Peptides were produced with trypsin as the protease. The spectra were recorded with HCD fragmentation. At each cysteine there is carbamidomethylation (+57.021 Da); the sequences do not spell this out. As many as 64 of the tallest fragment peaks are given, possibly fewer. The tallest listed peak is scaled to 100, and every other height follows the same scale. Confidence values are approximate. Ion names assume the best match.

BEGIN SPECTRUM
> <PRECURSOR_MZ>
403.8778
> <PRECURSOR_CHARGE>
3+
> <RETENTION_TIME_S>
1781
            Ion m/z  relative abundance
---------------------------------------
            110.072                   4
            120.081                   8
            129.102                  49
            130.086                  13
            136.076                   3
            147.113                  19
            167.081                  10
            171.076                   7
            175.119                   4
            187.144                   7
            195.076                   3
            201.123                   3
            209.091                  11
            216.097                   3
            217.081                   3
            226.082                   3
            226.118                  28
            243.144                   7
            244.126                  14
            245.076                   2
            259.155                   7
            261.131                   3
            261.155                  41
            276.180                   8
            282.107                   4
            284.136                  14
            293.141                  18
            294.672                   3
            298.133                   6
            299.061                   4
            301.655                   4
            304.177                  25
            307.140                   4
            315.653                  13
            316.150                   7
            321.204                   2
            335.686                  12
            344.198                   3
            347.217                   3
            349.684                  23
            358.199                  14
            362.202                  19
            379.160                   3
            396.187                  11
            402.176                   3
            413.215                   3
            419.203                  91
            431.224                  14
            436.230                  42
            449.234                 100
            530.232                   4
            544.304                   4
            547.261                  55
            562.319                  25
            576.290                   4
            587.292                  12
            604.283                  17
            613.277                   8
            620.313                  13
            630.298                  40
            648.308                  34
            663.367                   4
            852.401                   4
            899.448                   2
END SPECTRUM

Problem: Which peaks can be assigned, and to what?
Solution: [(147.11, "y1 +K"), (261.16, "y2 +N"), (362.20, "y3 +T"), (449.23, "y4 +S"), (562.32, "y5 +L"), (663.37, "y6 +T"), (304.18, "b2 +RF"), (419.20, "b3 +N[+0.9840]"), (547.26, "b4 +Q"), (648.31, "b5 +T"), (129.10, "y1-H2O"), (130.09, "y1-NH3"), (243.14, "y2-H2O"), (244.13, "y2-NH3"), (431.22, "y4-H2O"), (544.30, "y5-H2O"), (402.18, "b3-NH3"), (530.23, "b4-NH3"), (630.30, "b5-H2O"), (315.65, "b5-H2O++"), (276.18, "a2"), (620.31, "a5"), (201.12, "internal LS"), (216.10, "internal TN"), (120.08, "imm. F")]

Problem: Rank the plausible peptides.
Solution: {"RFN[+0.9840]QTLSTNK": "99%"}

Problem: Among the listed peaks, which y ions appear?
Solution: y1, y2, y3, y4, y5 and y6.

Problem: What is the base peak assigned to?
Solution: m/z 449.234 corresponds to y4, i.e. the last 4 residues (STNK), charge 1+.

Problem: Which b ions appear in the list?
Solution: b2, b3, b4 and b5.

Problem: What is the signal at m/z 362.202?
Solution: The ion at m/z 362.202 is y3, corresponding to the last 3 residues (TNK), charge 1+.